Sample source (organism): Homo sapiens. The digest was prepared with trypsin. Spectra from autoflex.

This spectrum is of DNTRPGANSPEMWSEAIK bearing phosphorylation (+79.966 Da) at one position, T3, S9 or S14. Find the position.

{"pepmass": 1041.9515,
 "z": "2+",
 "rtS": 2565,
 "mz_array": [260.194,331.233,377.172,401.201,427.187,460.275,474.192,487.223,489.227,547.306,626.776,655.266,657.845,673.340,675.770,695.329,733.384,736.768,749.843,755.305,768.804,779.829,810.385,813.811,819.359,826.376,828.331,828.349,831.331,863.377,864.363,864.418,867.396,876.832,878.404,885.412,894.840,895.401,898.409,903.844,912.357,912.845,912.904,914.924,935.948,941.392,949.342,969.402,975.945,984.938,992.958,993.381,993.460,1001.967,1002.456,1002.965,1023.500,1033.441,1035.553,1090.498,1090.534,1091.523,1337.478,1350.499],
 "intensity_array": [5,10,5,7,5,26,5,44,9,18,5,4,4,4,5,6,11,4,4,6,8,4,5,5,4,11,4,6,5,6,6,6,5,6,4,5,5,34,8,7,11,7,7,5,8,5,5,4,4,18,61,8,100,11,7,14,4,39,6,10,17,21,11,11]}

Modification site S9, peptide DNTRPGANS(+79.97)PEMWSEAIK. Fits S9, not S14: y5 at 547.306, y8 at 993.460 and y9 at 1090.534. For b4 at 487.223 and b8 at 826.376, S9 gives a match and placement on T3 gives none.

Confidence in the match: firm
Marked peaks: 260.19 y2, 331.23 y3, 401.20 internal SEAI, 460.28 y4, 487.22 b4, 547.31 y5, 626.78 b12-H3PO4^2, 675.77 b12^2, 733.38 y6, 749.84 y14-H3PO4^2, 768.80 b13^2, 826.38 b8, 863.38 b16-H3PO4^2, 864.42 y7, 876.83 b15^2, 895.40 b9-H3PO4, 903.84 b16-NH3^2, 912.36 b16^2, 992.96 precursor-H3PO4^2, 993.38 b9, 993.46 y8, 1033.44 precursor-NH3^2, 1090.53 y9, 1350.50 b12